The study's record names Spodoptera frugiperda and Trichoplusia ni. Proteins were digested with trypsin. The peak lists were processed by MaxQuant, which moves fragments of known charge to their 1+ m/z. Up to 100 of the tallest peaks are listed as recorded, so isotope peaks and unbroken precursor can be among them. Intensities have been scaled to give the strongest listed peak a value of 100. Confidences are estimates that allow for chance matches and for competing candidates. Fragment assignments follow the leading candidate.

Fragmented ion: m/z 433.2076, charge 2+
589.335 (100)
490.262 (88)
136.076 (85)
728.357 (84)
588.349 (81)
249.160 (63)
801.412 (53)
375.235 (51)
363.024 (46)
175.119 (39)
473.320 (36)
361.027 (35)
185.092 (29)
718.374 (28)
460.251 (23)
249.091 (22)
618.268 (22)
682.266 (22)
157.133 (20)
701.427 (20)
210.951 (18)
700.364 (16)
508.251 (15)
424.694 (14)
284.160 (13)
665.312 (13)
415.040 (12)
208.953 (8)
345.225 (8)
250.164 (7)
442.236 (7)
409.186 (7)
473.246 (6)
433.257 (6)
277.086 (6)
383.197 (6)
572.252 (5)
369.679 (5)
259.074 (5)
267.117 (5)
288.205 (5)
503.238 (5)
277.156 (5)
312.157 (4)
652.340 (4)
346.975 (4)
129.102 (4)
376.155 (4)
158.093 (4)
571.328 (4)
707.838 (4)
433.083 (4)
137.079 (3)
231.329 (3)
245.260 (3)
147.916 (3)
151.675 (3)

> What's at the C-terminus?
Arginine [R].

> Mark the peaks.
175.119 y1+ +R, 288.205 y2+ +L, 375.235 y3+ +S, 490.262 y4+ +D, 589.335 y5+ +V, 718.374 y6+ +E, 277.086 b2+ +M[Oxidation]E, 376.155 b3+ +V, 158.093 y1-NH3+, 571.328 y5-H2O+, 700.364 y6-H2O+, 259.074 b2-H2O+, 312.157 b3-CH4SO+, 249.091 a2+, 424.694 precursor-NH3++

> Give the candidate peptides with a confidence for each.
M[Oxidation]EVDSLR [confident, 99%]

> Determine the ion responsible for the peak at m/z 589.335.
Peak at m/z 589.335, assigned y5+: the last 5 residues (VDSLR), charge 1+.

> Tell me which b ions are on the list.
b2 and b3.

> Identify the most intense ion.
What appears at m/z 589.335 is y5+, namely the last 5 residues (VDSLR), charge 1+.

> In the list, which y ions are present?
y1, y2, y3, y4, y5 and y6.